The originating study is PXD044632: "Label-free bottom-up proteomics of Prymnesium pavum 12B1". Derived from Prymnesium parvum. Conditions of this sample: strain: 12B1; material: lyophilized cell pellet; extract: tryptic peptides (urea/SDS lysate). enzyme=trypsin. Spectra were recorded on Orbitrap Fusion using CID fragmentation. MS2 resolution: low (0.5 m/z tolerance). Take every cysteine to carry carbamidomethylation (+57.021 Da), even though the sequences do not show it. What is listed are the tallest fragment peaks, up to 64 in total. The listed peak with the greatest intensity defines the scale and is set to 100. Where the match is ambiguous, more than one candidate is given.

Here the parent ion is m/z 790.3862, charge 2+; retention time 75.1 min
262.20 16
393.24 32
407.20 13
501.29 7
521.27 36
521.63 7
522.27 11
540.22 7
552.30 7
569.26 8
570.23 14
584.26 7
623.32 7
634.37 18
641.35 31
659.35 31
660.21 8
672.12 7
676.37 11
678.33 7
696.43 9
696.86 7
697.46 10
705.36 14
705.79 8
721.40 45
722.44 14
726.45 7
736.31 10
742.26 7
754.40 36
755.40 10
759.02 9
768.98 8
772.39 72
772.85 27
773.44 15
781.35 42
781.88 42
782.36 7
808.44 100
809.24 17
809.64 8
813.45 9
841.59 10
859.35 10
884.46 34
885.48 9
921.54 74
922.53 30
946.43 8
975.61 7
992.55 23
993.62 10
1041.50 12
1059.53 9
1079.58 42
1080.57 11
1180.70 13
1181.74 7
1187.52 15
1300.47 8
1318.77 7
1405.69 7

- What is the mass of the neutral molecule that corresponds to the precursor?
  Using (m/z − 1.00728) × 2, the mass is 1578.758 Da.

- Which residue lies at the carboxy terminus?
  Arginine (R)

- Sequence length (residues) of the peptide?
  16 residues long.

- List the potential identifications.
  AVDGGTSALSSLQMSR [99%]

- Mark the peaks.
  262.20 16 y2
393.24 32 y3
407.20 13 unassigned
501.29 7 b6
521.27 36 y4
521.63 7 unassigned
522.27 11 unassigned
540.22 7 y10(2+)
552.30 7 unassigned
569.26 8 unassigned
570.23 14 b7-18
584.26 7 unassigned
623.32 7 unassigned
634.37 18 y5
641.35 31 b8-18
659.35 31 b8
660.21 8 b8 M+1
672.12 7 unassigned
676.37 11 unassigned
678.33 7 unassigned
696.43 9 y14-18(2+)
696.86 7 unassigned
697.46 10 unassigned
705.36 14 y14(2+)
705.79 8 unassigned
721.40 45 y6
722.44 14 y6 M+1
726.45 7 unassigned
736.31 10 unassigned
742.26 7 unassigned
754.40 36 b9-18
755.40 10 b9-18 M+1
759.02 9 unassigned
768.98 8 unassigned
772.39 72 b9
772.85 27 unassigned
773.44 15 unassigned
781.35 42 unassigned
781.88 42 precursor-18(2+)
782.36 7 unassigned
808.44 100 y7
809.24 17 y7 M+1
809.64 8 unassigned
813.45 9 unassigned
841.59 10 unassigned
859.35 10 b10
884.46 34 unassigned
885.48 9 unassigned
921.54 74 y8
922.53 30 y8 M+1
946.43 8 b11
975.61 7 y9-17
992.55 23 y9
993.62 10 y9 M+1
1041.50 12 b12-18
1059.53 9 b12
1079.58 42 y10
1080.57 11 y10 M+1
1180.70 13 y11
1181.74 7 y11 M+1
1187.52 15 b13
1300.47 8 unassigned
1318.77 7 b14
1405.69 7 b15

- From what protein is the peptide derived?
  ArsA/GET3 Anion-transporting ATPase-like domain-containing protein (AB1Y20_023638, A0AB34JGU9), residues 358 to 373.